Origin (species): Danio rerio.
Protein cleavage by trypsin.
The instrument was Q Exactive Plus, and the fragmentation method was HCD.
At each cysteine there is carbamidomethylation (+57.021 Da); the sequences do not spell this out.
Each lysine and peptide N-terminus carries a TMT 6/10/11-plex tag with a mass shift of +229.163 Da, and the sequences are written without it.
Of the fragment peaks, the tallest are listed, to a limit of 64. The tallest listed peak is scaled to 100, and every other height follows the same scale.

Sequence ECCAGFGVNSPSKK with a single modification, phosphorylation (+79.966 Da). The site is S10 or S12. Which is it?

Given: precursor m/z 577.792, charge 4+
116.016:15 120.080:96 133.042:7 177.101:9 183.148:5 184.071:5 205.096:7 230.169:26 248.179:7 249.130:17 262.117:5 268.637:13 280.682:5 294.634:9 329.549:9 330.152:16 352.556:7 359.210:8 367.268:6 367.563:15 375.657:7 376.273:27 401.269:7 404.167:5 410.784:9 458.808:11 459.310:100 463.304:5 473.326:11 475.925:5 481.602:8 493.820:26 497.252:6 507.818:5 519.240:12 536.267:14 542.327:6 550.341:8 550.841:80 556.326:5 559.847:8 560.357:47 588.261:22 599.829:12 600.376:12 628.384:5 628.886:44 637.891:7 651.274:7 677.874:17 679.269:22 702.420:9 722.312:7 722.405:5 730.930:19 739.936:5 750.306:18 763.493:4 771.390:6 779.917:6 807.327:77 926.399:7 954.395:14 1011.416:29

S10 is the modified position, so the peptide reads ECCAGFGVNS[Phospho]PSKK. Supporting ion data: y(3)(2+) at 410.784 and y(4)(2+) at 459.310. Fit: S10, not S12.

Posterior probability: 99%
Fragment ions:
* 120.08 = imm F
* 133.04 = imm C(cam)
* 177.10 = int GF-28
* 205.10 = int GF
* 230.17 = tag ion
* 262.12 = int GFG
* 359.21 = b(1)
* 367.27 = y(2)(2+)
* 376.27 = y(1)
* 410.78 = y(3)(2+)
* 459.31 = y(4)(2+)
* 493.82 = y(5)-98(2+)
* 519.24 = b(2)
* 550.84 = y(6)-98(2+)
* 599.83 = y(6)(2+)
* 600.38 = y(7)-98(2+)
* 628.89 = y(8)-98(2+)
* 651.27 = a(3)
* 677.87 = y(8)(2+)
* 679.27 = b(3)
* 702.42 = y(9)-98(2+)
* 722.31 = a(4)
* 730.93 = y(10)-98(2+)
* 750.31 = b(4)
* 779.92 = y(10)(2+)
* 807.33 = b(5)
* 926.40 = a(6)
* 954.40 = b(6)
* 1011.42 = b(7)